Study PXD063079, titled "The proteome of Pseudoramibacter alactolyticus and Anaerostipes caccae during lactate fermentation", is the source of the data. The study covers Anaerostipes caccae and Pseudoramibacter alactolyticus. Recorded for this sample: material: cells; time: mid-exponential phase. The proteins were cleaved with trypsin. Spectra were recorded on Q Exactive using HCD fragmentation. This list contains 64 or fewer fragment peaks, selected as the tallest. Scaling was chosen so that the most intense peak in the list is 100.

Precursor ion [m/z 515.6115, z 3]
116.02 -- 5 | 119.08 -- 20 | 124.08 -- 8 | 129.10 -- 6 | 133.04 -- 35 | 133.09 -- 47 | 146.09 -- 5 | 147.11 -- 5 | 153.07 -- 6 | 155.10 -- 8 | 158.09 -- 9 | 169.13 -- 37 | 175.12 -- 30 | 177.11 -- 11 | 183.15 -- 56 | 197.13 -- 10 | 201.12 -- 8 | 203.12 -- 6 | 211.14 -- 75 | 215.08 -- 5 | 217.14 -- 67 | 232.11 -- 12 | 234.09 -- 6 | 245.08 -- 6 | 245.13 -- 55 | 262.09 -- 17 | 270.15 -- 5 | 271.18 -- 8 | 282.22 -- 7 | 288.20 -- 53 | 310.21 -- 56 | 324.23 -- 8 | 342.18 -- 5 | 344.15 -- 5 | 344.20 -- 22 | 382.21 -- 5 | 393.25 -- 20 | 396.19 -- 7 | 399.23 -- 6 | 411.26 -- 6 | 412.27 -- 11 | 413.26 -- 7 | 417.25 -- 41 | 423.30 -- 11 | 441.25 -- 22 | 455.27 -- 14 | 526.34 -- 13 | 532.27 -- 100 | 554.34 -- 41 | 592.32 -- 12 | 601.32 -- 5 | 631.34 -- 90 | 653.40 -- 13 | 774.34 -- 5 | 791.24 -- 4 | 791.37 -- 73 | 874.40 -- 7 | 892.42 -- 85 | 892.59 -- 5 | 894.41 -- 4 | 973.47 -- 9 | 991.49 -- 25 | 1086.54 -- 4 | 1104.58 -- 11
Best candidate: IMVPLVTC[Carbamidomethyl]VDELR [high]
PTMs: carbamidomethylation on C8; Calculated mass: 1543.8102 Da; Explained intensity: 81%; Backbone bonds with an ion: 11 of 12; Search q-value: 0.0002; From protein: Phosphoenolpyruvate-protein phosphotransferase (ptsP, B0MJA7); Protein positions: 386-398; Organism: Anaerostipes caccae; Measured neutral mass: 1543.813 Da; Order not fixed by the main ion series: I1-M2
Annotation: Imm-C(cam) = 133.04, y1-NH3 = 158.09, internal VP-CO = 169.13, y1 = 175.12, internal PL-CO = 183.15, internal VP = 197.13, internal VT = 201.12, internal PL = 211.14, a2 = 217.14, internal TC[Carbamidomethyl]-CO = 234.09, internal DE = 245.08, b2 = 245.13, internal TC[Carbamidomethyl] = 262.09, y2-NH3 = 271.18, y2 = 288.20, internal VPL = 310.21, internal VDE = 344.15, b3 = 344.20, y6++ = 396.19, y3-H2O = 399.23, internal PLVT = 411.26, a4 = 413.26, y3 = 417.25, b4 = 441.25, a5 = 526.34, y4 = 532.27, b5 = 554.34, y10-H2O++ = 592.32, y10++ = 601.32, y5 = 631.34, b6 = 653.40, y6-NH3 = 774.34, y6 = 791.37, y7 = 892.42, y8 = 991.49, y9 = 1104.58